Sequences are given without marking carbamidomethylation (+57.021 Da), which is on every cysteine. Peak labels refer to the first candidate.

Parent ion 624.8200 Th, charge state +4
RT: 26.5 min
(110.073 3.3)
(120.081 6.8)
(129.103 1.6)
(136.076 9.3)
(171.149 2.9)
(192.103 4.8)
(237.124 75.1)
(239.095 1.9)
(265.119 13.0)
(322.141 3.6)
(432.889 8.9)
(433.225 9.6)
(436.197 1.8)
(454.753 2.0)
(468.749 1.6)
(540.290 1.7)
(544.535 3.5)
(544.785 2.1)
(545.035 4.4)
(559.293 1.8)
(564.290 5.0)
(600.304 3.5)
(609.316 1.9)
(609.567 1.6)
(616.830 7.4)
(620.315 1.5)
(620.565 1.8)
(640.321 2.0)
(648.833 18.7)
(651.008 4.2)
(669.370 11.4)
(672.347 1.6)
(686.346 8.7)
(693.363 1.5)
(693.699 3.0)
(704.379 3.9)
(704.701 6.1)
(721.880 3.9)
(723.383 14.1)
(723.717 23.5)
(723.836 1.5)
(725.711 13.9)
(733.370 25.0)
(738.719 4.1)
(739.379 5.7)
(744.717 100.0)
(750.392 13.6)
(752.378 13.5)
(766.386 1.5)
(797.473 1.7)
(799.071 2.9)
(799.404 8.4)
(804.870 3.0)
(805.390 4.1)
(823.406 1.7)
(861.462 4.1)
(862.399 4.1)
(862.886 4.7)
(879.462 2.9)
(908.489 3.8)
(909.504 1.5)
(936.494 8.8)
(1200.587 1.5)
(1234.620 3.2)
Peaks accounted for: y6 = 733.37, y7 +K = 861.46, y11++ = 600.30, y12++ +P = 648.83, y12+++ = 432.89, y19+++ = 693.36, y20+++ +P = 725.71, y20++++ = 544.54, y21+++ +G = 744.72, y22+++ +Y = 799.07, b2 +TY = 265.12, b3 +G = 322.14, y6-CH4SO = 669.37, y12-CH4SO++ = 616.83, a2 = 237.12, p-H2O++++ = 620.32, p-NH3++++ = 620.57, internal PGSGH = 436.20, internal PGSGHK = 564.29, H immonium = 110.07, Y immonium = 136.08, y12+++ 13C = 433.23, y20++++ 13C = 544.79, y20++++ 13C2 = 545.04, y19+++ 13C = 693.70
Interpretation: TYGPQTRPEGIPGSGHKPNSM(ox)LR (90%)
Mods: oxidation on M21 | Monoisotopic mass: 2495.2339 Da | Intensity explained: 64%

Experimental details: organism=Homo sapiens. The data were collected using HCD fragmentation.